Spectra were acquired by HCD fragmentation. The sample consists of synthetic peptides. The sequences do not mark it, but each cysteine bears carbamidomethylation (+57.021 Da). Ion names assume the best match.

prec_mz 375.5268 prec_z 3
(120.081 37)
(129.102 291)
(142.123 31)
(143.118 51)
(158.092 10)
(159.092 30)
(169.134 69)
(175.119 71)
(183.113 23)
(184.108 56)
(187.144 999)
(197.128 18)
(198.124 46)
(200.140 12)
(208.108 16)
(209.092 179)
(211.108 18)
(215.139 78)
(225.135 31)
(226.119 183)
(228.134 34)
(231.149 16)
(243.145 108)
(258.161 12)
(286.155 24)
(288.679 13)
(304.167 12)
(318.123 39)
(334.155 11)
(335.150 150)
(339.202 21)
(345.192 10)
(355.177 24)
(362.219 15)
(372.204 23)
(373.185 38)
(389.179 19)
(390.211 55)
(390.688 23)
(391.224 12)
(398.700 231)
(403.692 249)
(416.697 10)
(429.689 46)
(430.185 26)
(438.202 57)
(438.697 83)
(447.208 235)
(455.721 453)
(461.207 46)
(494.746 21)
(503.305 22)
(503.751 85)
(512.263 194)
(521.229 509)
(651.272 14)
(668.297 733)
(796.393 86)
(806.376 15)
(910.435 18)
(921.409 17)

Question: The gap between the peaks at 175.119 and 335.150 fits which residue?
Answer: Difference 160.031, in line with cysteine (C) with carbamidomethylation (residue mass 160.031).

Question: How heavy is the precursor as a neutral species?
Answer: Mass (neutral) 1123.559 Da, computed as (m/z − 1.00728) × 3.

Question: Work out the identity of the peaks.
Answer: 187.144 a2+; 668.297 y4+; 521.229 y3+; 455.721 y6++; 447.208 y6-NH3++; 398.700 y5++; 512.263 y7++; 335.150 y2+; 243.145 NK internal; 796.393 y5+; 503.751 y7-NH3++; 215.139 b2+; 175.119 y1+; 390.211 NKF internal; 318.123 y2-NH3+; 120.081 Imm-F; 228.134 LN internal; 159.092 Imm-W; 197.128 b2-H2O+; 910.435 y6+; 651.272 y4-NH3+; 200.140 LN-CO internal; 334.155 FW internal; 158.092 y1-NH3+

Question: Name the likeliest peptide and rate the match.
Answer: TLNKFWCR
Assignment confidence: firm

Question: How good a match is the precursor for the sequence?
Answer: The calculated m/z comes out at 375.5272, for an error of -1.0 ppm.

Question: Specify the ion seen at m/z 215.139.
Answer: Peak at m/z 215.139, assigned b2+: the first 2 residues (TL), charge 1+.